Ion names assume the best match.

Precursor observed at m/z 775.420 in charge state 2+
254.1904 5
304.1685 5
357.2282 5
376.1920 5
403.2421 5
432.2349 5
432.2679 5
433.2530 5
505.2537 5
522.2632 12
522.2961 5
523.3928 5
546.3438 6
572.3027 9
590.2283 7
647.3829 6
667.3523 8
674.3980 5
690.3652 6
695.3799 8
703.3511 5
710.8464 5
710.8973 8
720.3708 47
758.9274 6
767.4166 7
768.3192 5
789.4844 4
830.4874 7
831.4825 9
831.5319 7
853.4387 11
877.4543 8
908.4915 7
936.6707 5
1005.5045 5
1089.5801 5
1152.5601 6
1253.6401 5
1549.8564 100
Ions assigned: precursor (1549.86), y6 (720.37), y4 (522.26), b7 (830.49), y12(2+) (690.37), y10 (1152.56), y9 (1005.50), y6-NH3 (703.35), b5 (674.40)
Candidates, best first:
1) [+57.0215]-LKVFEGVPTPYDK [very weak]
2) LK[+57.0215]VFEGVPTPYDK [very weak]
The site of the modification is ambiguous.
Neutral mass: 1548.825 Da

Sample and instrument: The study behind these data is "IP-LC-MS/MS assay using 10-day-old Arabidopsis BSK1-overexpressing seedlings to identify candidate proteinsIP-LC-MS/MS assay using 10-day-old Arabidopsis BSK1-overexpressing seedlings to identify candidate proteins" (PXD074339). Origin (species): Arabidopsis thaliana. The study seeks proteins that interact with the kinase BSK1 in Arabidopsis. Protease: trypsin. Instrument: timsTOF Pro; fragmentation: CID.